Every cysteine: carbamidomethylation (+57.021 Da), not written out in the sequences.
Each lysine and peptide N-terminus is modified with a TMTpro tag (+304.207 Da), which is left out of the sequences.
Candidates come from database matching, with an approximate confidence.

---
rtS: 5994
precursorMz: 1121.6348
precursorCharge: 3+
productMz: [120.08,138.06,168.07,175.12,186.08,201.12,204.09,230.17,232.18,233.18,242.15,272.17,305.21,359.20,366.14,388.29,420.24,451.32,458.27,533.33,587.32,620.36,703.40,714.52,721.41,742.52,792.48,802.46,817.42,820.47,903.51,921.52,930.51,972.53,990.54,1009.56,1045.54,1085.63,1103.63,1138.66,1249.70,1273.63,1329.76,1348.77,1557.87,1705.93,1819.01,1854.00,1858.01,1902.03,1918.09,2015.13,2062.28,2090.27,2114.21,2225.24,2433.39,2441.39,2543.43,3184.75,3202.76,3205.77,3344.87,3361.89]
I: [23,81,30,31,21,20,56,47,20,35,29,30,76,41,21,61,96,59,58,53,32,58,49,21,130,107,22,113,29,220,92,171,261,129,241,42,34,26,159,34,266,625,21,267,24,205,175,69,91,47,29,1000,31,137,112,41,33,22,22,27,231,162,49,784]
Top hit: DLSTVTSLQVPVLKPMDLMVEVSPR (0.99)
Modifications: only the fixed ones; Elemental formula: C137[13C]14H258N32[15N]4O44S2; Calculated mass: 3361.8850 Da; Mass error: -0.7 ppm; Protein: Serine/threonine-protein phosphatase 2A 55 kDa regulatory subunit B gamma isoform (Ppp2r2c, P97888); Location: 141-165; Protein's organism: Rattus norvegicus; Precursor neutral mass: 3361.883 Da; Order not fixed by the main ion series: S7-Q9, P15-M16, M19-V20
Fragment ions: 175.12 y1, 201.12 internal LS, 242.15 internal LQ, 272.17 y2, 305.21 whole tag, 359.20 y3, 420.24 b1, 458.27 y4, 533.33 b2, 587.32 y5, 620.36 b3, 703.40 b4-H2O, 721.41 b4, 742.52 internal PVLK, 792.48 a5, 802.46 b5-H2O, 817.42 y7, 820.47 b5, 903.51 b6-H2O, 921.52 b6, 930.51 y8, 990.54 b7-H2O, 1045.54 y9, 1103.63 b8-H2O, 1249.70 b9, 1273.63 y11, 1348.77 b10, 1705.93 y12, 1819.01 y13, 1918.09 y14, 2015.13 y15, 2062.28 a14, 2090.27 b14, 2114.21 y16, 2225.24 y17-NH3, 2433.39 b17, 2543.43 y20

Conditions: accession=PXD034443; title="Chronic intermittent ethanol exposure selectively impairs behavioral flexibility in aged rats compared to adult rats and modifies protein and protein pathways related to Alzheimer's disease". Derived from Rattus norvegicus. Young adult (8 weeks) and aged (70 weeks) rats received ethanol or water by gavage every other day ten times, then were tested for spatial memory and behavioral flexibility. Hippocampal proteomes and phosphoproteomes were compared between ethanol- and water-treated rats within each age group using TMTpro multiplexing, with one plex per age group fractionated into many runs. Digestion was done with trypsin. The peptides were measured on Q Exactive HF.